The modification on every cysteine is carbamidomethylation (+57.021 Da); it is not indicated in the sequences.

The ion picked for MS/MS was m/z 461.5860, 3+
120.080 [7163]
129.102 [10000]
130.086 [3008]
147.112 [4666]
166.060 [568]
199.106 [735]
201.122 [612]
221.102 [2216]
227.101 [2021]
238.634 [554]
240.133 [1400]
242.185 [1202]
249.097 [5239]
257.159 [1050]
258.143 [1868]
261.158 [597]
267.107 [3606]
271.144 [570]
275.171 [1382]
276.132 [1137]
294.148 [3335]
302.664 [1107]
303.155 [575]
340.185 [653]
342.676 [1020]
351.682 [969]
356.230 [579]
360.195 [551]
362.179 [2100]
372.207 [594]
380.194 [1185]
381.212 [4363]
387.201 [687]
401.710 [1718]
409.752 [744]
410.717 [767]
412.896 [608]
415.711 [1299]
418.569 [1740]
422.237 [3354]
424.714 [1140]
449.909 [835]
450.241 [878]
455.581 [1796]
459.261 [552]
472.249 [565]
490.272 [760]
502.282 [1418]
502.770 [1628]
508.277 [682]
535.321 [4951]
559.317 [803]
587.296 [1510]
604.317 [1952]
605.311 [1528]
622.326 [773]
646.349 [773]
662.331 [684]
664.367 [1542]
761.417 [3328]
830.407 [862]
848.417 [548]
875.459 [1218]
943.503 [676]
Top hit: EHLKNPEIFQK
Est. probability: 0.99
Modifications: none
Chemical formula: C63H99N17O18
Calculated mass: 1381.7354 Da
Explained intensity: 78%
Bond coverage: 10 of 10
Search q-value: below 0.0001
Protein match: Stress-induced-phosphoprotein 1 (sti-1, O16259)
Order not shown by the fragments: none
Explained peaks:
| m/z | ion |
|---|---|
| 129.102 | y1-H2O |
| 120.080 | imm. F |
| 249.097 | b2-H2O |
| 535.321 | y4 |
| 147.112 | y1 |
| 381.212 | y6²⁺ |
| 267.107 | b2 |
| 422.237 | y3 |
| 761.417 | y6 |
| 130.086 | y1-NH3 |
| 362.179 | b3-H2O |
| 227.101 | internal PE |
| 604.317 | b5-H2O |
| 258.143 | y2-NH3 |
| 455.581 | p-H2O³⁺ |
| 418.569 | y10³⁺ |
| 664.367 | y5 |
| 502.282 | y8²⁺ |
| 275.171 | y2 |
| 415.711 | b7-H2O²⁺ |
| 875.459 | y7 |
| 242.185 | internal LK |
| 380.194 | b3 |
| 424.714 | b7²⁺ |
| 276.132 | internal FQ |
| 302.664 | b5-H2O²⁺ |
| 257.159 | y2-H2O |
| 351.682 | b6-NH3²⁺ |
| 830.407 | b7-H2O |
| 622.326 | b5 |
| 646.349 | y5-H2O |
| 490.272 | b4-H2O |
| 199.106 | internal PE-CO |
| 943.503 | b8-H2O |
| 340.185 | internal PEI |
| 261.158 | internal IF |
| 372.207 | y6-H2O²⁺ |
| 356.230 | internal LKN |
| 303.155 | b5-NH3²⁺ |
| 472.249 | b8-H2O²⁺ |
| 360.195 | b6²⁺ |
| 848.417 | b7 |

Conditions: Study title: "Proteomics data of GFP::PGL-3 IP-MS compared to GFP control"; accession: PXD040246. The sample was sourced from Caenorhabditis elegans. The sample: material: embryos; treatment: heat stress (26 °C); extract: GFP-Trap immunoprecipitation. Protein cleavage by trypsin. Mass spectrometer Orbitrap Exploris 480, fragmentation HCD.